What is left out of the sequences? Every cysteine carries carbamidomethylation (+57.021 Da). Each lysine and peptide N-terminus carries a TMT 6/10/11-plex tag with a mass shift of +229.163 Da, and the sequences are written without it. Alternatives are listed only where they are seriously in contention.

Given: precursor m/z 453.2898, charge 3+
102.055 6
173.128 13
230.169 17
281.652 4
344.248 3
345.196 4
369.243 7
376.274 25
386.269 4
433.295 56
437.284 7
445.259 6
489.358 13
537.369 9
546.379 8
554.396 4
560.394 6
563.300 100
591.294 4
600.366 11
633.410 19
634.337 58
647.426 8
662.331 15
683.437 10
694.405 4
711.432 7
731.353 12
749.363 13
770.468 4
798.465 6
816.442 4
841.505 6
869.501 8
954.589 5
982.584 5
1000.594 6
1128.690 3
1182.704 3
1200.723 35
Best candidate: RPVESALK (99%)
Molecular formula: C55[13C]8H110N14[15N]2O16
Monoisotopic mass: 1356.8495 Da
Intensity explained: 26%
Bond coverage: 5 of 7
Protein match: Calponin-homology (CH) domain-containing protein (NEMVEDRAFT_v1g211305, A7SF38)
Taxon: Nematostella vectensis
Peak labels: y1 = 376.27, intact tag = 230.17, y2 = 489.36, a4 = 683.44, y4 = 647.43, b6 = 869.50, b4 = 711.43, y3 = 560.39, a6 = 841.51, imm E = 102.06, b5 = 798.47, b7 = 982.58, a7 = 954.59, b1 = 386.27, a3 = 554.40, a5 = 770.47, b4-NH3 = 694.41

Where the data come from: Organism(s): Nematostella vectensis. Protease: trypsin. The instrument was Q Exactive.